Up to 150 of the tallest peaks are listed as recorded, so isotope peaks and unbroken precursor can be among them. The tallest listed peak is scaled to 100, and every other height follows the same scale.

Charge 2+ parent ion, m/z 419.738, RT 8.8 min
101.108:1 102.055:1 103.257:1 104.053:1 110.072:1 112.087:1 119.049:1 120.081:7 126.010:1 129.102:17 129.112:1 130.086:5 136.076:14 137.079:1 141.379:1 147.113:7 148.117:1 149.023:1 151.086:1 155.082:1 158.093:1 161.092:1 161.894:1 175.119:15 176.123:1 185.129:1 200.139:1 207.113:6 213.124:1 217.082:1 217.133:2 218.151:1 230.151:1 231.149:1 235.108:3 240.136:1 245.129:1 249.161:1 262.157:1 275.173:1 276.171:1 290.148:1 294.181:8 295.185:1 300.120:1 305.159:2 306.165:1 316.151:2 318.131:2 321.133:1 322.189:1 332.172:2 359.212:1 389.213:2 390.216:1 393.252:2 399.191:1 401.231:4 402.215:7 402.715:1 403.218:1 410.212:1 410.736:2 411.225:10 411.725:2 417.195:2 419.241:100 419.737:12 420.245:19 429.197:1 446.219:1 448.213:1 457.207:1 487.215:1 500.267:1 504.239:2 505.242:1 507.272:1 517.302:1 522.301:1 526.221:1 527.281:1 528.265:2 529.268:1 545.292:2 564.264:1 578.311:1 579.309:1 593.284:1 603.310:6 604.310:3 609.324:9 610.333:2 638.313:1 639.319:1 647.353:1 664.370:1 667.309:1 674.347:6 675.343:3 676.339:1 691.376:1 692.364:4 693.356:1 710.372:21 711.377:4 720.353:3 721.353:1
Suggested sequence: KTSEVFK
Reliability: firm
PTMs: none
Elemental formula: C38H63N9O12
Share of listed intensity explained: 38%
Bonds covered: 6 of 6
From protein: 3-hydroxyacyl-CoA dehydrogenase NAD-binding protein (Celly_2545, F0RIL8)
Species: Cellulophaga lytica
Neutral mass: 837.461 Da
Residues the ladder does not order: none
Matched peaks: 101.108 -> a1, 102.055 -> Imm-E, 120.081 -> Imm-F, 129.102 -> y1-H2O, 130.086 -> y1-NH3, 147.113 -> y1, 148.117 -> y1 13C, 213.124 -> b2-NH3, 217.082 -> int. SE, 230.151 -> b2, 276.171 -> y2-H2O, 294.181 -> y2, 295.185 -> y2 13C, 300.120 -> int. TSE-H2O, 316.151 -> int. SEV, 318.131 -> int. TSE, 393.252 -> y3, 410.736 -> p-H2O++, 411.225 -> p-NH3++, 411.725 -> p-NH3++ 13C, 419.737 -> p++, 429.197 -> b4-NH3, 446.219 -> b4, 517.302 -> a5, 522.301 -> y4, 527.281 -> b5-H2O, 528.265 -> b5-NH3, 529.268 -> b5-NH3 13C, 545.292 -> b5, 609.324 -> y5, 610.333 -> y5 13C, 664.370 -> a6, 674.347 -> b6-H2O, 692.364 -> b6, 693.356 -> y6-NH3, 710.372 -> y6, 711.377 -> y6 13C

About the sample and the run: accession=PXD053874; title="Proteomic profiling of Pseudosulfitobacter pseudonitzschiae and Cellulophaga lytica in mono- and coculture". Species in the dataset: Cellulophaga lytica and Pseudosulfitobacter pseudonitzschiae. Sample conditions: material: cells from agar colonies; medium: RMAR agar (1.2% agar). Digestion enzyme: trypsin. Measured on Orbitrap Exploris 480 (HCD).